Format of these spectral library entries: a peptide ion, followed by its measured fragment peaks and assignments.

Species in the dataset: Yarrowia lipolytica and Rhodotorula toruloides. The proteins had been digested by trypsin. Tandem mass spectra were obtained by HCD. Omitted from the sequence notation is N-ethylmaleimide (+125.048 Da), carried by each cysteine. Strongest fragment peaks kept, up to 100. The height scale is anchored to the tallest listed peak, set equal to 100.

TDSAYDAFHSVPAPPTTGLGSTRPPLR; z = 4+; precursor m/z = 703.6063
110.071 (3)(imm. H) 127.050 (2)
129.066 (4) 136.076 (5)(imm. Y)
141.102 (2)(internal PA-CO) 145.097 (2)
149.154 (2) 169.097 (3)(internal PA)
171.076 (10) 175.120 (3)(y1)
178.321 (13) 179.609 (2)
189.087 (14)(a2) 191.230 (2)
215.138 (2) 217.082 (24)(b2)
286.104 (6)(b3-H2O) 304.115 (4)(b3)
357.141 (5)(b4-H2O) 358.208 (2)
375.154 (2)(b4) 382.057 (2)
451.591 (3)(y13 3+) 478.275 (3)
482.311 (4)(y4) 483.944 (64)(y14 3+)
539.974 (6)(y16 3+) 583.758 (4)
628.360 (4)(y12 2+) 648.028 (6)
676.887 (26)(y13 2+) 694.840 (3)
699.350 (3)(p-NH3 4+) 716.908 (6)
725.412 (43)(y14 2+) 758.734 (5)(y22 3+)
760.932 (7)(y15 2+) 792.347 (3)
802.350 (3) 809.456 (100)(y16 2+)
813.091 (18)(y23 3+) 820.358 (3)
836.767 (6)(y24 3+) 837.103 (14)(y24 3+ M+1)
858.988 (7)(y17 2+) 859.775 (4)
865.780 (45)(y25 3+) 898.101 (3)
902.507 (16)(y18 2+) 904.124 (9)(y26 3+)
960.419 (6) 971.035 (7)(y19 2+)
978.439 (6) 1095.427 (5)(b10)
1176.497 (9)(b11-H2O) 1177.481 (3)
1194.512 (11)(b11) 1344.576 (3)(b13-H2O)
1362.581 (8)(b13)
Match confidence: 99%

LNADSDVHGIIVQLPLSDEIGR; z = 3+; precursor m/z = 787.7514
136.075 (2) 175.118 (2)(y1)
178.321 (2) 183.112 (4)
183.149 (5)(internal LP-CO) 200.139 (2)(a2)
211.107 (6)(b2-NH3) 211.144 (4)(internal LP)
213.159 (2)(internal IV) 214.155 (2)(internal QL-CO)
228.134 (24)(b2) 232.140 (2)(y2)
242.149 (2)(internal QL) 299.172 (4)(b3)
341.218 (4)(internal IVQ) 345.224 (3)(y3)
414.199 (2)(b4) 443.735 (30)(y8 2+)
474.267 (5)(y4) 497.753 (3)
498.254 (3) 500.277 (4)(y9 2+)
500.778 (5) 511.748 (4)(b10 2+)
554.293 (2) 554.796 (2)
560.278 (2) 561.286 (2)
568.292 (5)(b11 2+) 568.792 (8)
589.295 (4)(y5) 609.309 (3)(b12-NH3 2+)
617.822 (3)(b12 2+) 618.327 (4)(b12 2+ M+1)
625.314 (4) 625.815 (6)
626.327 (4) 626.839 (3)
668.359 (2) 673.344 (4)(b13-NH3 2+)
673.843 (5)(b13-NH3 2+ M+1) 676.325 (16)(y6)
681.854 (7)(b13 2+) 682.356 (17)
716.384 (2) 724.899 (2)
729.890 (2)(b14-NH3 2+) 730.388 (2)(b14-NH3 2+ M+1)
738.399 (2)(b14 2+) 738.897 (7)
795.360 (3) 824.462 (2)
852.387 (2)(b8) 868.452 (2)(y8-H2O)
869.445 (2)(y8-NH3) 886.461 (100)(y8)
908.449 (3) 909.424 (6)
975.031 (2) 975.528 (5)
994.485 (2) 999.544 (13)(y9)
1000.547 (14)(y9 M+1) 1005.462 (2)(b10-NH3)
1006.470 (3)(b10-NH3 M+1) 1007.501 (2)
1008.517 (2) 1022.489 (11)(b10)
1023.490 (14)(b10 M+1) 1032.540 (3)
1033.042 (11) 1060.045 (2)
1064.540 (2) 1065.543 (3)(b20 2+)
1068.060 (11) 1068.560 (31)
1110.576 (3)(y10-NH3) 1117.068 (2)
1118.549 (3)(b11-NH3) 1122.557 (2)
1125.081 (3) 1125.581 (13)
1127.601 (6)(y10) 1128.602 (10)
1135.571 (13)(b11) 1136.574 (18)(b11 M+1)
1226.672 (3)(y11) 1227.671 (6)
1234.637 (8)(b12) 1235.641 (13)
1249.635 (2) 1250.642 (3)
1251.627 (2) 1339.750 (2)(y12)
1340.759 (3)(y12 M+1) 1346.674 (2)
1362.695 (6)(b13) 1363.698 (14)
1475.777 (5)(b14) 1476.784 (13)
Match confidence: 99%

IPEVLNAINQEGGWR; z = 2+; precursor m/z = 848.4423
127.169 (4) 144.047 (3)
146.424 (2) 151.373 (2)
156.248 (3) 157.119 (3)
175.118 (8)(y1) 178.321 (20)
183.148 (11)(a2) 199.107 (7)(internal PE-CO)
211.143 (11)(b2) 214.153 (2)
222.362 (3) 227.101 (36)(internal PE)
249.258 (3) 282.149 (3)
293.877 (4) 299.171 (4)(internal LNA)
322.172 (4)(b3-H2O) 326.170 (45)(internal PEV)
340.186 (30)(b3) 411.258 (19)(a4)
418.218 (6)(y3) 439.254 (50)(b4)
475.241 (24)(y4) 524.341 (6)(a5)
536.268 (8) 552.339 (13)(b5)
552.427 (3) 553.292 (4)(internal PEVLN)
604.283 (8)(y5) 607.302 (7)
624.331 (8)(internal PEVLNA) 666.384 (10)(b6)
709.415 (5) 720.391 (10)(b7-NH3)
732.342 (12)(y6) 737.421 (17)(b7)
783.387 (9)(y14-NH3 2+) 791.900 (77)(y14 2+)
831.484 (6) 839.435 (6)(p-H2O 2+)
839.928 (14)(p-NH3 2+) 846.383 (58)(y7)
850.498 (9)(b8) 959.467 (66)(y8)
1030.503 (53)(y9) 1095.351 (4)
1127.526 (5)(y10-NH3) 1144.547 (100)(y10)
1240.607 (8)(y11-NH3) 1257.630 (85)(y11)
1356.699 (28)(y12) 1467.688 (4)
1485.740 (28)(y13) 1582.805 (8)(y14)
Match confidence: 99%

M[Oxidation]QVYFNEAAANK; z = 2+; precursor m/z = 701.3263
110.070 (9) 114.162 (2)
114.169 (2) 129.101 (13)(y1-H2O)
136.075 (7)(imm. Y) 147.112 (5)(y1)
165.057 (3) 165.068 (26)
175.118 (7) 178.313 (3)
178.327 (4) 180.434 (2)
194.623 (10) 199.110 (2)
212.103 (7)(b2-CH4SO) 226.118 (4)
227.763 (2) 237.131 (2)
248.760 (3) 250.119 (6)
258.089 (4)(b2-H2O) 259.073 (11)(b2-NH3)
261.154 (9)(y2) 266.114 (4)
276.069 (4) 276.100 (51)(b2)
276.134 (5) 283.143 (4)
293.602 (3) 311.171 (12)(b3-CH4SO)
312.136 (3) 332.192 (10)(y3)
347.174 (4)(a3) 375.169 (58)(b3)
388.748 (3) 402.744 (5)
403.230 (10)(y4) 419.203 (3)
447.229 (6) 474.265 (12)(y5)
490.547 (3) 495.748 (5)
538.232 (5)(b4) 542.803 (4)
548.277 (10) 554.342 (7)
563.244 (3) 582.229 (3)
603.308 (8)(y6) 619.317 (7)
620.310 (3) 630.750 (3)
639.428 (5) 660.810 (3)
667.001 (4) 667.428 (5)
669.330 (14)(p-CH4SO 2+) 677.664 (7)
683.807 (13) 685.304 (4)(b5)
690.982 (6) 691.314 (7)
692.815 (7)(p-NH3 2+) 706.345 (5)
717.352 (17)(y7) 728.990 (6)
729.323 (10) 729.661 (9)
729.994 (6) 750.346 (4)
767.342 (7) 767.513 (4)
800.360 (4) 805.035 (6)
805.364 (3) 816.035 (4)
830.346 (4) 864.421 (44)(y8)
1010.455 (6)(y9-NH3) 1027.484 (100)(y9)
1126.552 (54)(y10) 1237.584 (7)(y11-NH3)
1254.608 (7)(y11) 1264.609 (4)
Match confidence: 99%

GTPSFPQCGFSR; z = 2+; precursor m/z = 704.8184
110.071 (4) 112.658 (1)
116.070 (2) 116.436 (1)
120.080 (9)(imm. F) 129.101 (4)
129.550 (2) 130.065 (1)
130.085 (2) 131.081 (5)(a2)
136.075 (6) 143.118 (2)
147.112 (4) 157.096 (3)(internal PS-CO)
159.076 (3)(b2) 159.090 (2)
167.080 (8)(internal PS-H2O) 175.118 (5)(y1)
178.318 (8) 183.148 (5)
184.108 (2) 185.091 (10)(internal PS)
185.164 (3) 197.420 (2)
207.113 (2) 211.143 (5)
212.103 (3) 213.319 (2)
214.483 (2) 238.118 (3)(b3-H2O)
244.165 (3) 248.159 (2)
279.765 (2) 304.161 (4)
314.149 (14)(internal PSF-H2O) 332.160 (6)(internal PSF)
444.224 (3) 454.211 (4)
460.207 (11)(y7 2+) 472.218 (7)(b5-H2O)
490.225 (3)(b5) 533.742 (15)(y8 2+)
546.734 (3) 605.286 (2)
625.785 (66)(y10 2+) 625.901 (3)
638.968 (2) 681.808 (2)
686.322 (3) 687.406 (6)
694.296 (5)(y5) 695.340 (2)
695.813 (5)(p-H2O 2+) 719.358 (3)
822.352 (4)(y6) 919.195 (4)
919.407 (100)(y7) 1066.474 (19)(y8)
1084.490 (3) 1122.585 (2)
1153.511 (18)(y9) 1163.492 (6)
1197.566 (7) 1250.560 (16)(y10)
1294.552 (3)
Match confidence: 99%